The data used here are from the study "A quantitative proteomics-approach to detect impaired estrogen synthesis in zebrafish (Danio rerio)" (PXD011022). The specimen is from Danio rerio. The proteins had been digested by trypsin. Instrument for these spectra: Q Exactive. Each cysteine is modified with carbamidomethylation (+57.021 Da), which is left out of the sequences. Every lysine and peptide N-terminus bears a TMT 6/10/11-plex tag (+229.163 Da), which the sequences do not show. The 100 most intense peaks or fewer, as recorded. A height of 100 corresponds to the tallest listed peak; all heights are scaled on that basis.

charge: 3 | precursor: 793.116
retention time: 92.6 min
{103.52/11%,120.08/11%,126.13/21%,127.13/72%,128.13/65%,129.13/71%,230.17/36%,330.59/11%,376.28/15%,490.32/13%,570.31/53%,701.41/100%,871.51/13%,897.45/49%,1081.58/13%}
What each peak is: [(376.28, "y1 +K"), (490.32, "y2 +N"), (701.41, "y4 +PN"), (570.31, "b3 +DPQ"), (897.45, "b6 +PTE"), (1081.58, "b8 +LA"), (230.17, "whole tag"), (126.13, "tag reporter"), (127.13, "tag reporter"), (128.13, "tag reporter"), (129.13, "tag reporter")]
Match: DPQPTELAQLVAALPNNK [very likely]
Modifications: only the fixed ones
Calculated monoisotopic mass: 2376.3419 Da
Intensity explained: 92%
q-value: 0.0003
Source protein: Apolipoprotein Bb, tandem duplicate 1 isoform X1 (apobb.1, A0A8M2B7H0)
Residues: 549-566
Species: Danio rerio
Observed mass: 2376.326 Da
Residues whose order the peaks leave open: D1-Q3, P4-E6, L7-A8, Q9-L14, P15-N16